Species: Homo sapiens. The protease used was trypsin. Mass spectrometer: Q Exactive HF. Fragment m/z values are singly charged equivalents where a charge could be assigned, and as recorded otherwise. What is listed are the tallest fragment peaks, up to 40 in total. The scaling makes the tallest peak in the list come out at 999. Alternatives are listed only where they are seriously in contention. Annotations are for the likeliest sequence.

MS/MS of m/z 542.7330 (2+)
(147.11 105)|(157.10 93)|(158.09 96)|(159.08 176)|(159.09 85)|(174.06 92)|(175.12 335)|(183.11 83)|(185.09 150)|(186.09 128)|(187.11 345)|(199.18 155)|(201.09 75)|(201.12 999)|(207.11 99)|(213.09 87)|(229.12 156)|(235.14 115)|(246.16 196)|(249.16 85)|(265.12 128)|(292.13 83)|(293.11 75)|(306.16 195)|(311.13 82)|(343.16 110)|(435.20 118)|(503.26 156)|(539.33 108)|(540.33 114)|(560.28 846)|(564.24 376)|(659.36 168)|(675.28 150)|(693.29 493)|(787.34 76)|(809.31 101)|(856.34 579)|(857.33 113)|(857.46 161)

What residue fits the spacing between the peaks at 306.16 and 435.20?
Taking the difference yields 129.04, in agreement with glutamate (E), residue mass 129.04.

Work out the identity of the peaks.
158.09: y(1)-NH3, 175.12: y(1), 201.12: a(2), 229.12: b(2), 265.12: int(YE-CO), 293.11: int(YE), 306.16: y(2), 435.20: y(3), 564.24: y(4), 675.28: y(5)-H2O, 693.29: y(5)

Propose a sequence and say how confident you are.
- DLYEEEMR (prob. 0.99)

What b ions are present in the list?
b2.

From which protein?
Vimentin (VIM, P08670), residues 148 to 155.

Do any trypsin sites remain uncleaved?
Count: 0.